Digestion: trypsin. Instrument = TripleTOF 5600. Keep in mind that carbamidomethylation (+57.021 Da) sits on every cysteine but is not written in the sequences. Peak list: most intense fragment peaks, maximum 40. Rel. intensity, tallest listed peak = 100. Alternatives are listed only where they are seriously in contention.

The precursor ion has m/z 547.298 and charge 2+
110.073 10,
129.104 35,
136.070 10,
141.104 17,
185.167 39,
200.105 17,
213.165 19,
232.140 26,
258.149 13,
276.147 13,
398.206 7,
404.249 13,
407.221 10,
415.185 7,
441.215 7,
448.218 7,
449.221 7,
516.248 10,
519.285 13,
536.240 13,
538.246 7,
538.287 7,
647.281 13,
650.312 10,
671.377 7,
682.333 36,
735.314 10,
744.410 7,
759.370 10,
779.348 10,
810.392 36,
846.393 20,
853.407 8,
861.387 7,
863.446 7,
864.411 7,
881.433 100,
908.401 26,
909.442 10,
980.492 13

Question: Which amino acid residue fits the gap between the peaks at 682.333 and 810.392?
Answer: Observed difference: 128.059. Matching residue: glutamine (Q). Residue mass: 128.059.

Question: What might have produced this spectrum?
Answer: {"IVAQYDKEK": "99%"}

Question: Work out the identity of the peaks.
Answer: y3 404.249 | y4 519.285 | y5 682.333 | y6 810.392 | y7 881.433 | y7^2 441.215 | y8 980.492 | y2-H2O 258.149 | y7-NH3 864.411 | a2 185.167 | parent-H2O^2 538.287

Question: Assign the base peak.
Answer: m/z 881.433: y7, the last 7 residues (AQYDKEK), charge 1+.

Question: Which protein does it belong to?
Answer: 1-phosphatidylinositol 4,5-bisphosphate phosphodiesterase (PLCB4, A0A5F9DGH6), residues 894 to 902.

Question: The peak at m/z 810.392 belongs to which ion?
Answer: The signal at m/z 810.392 is annotated y6: the last 6 residues (QYDKEK), charge 1+.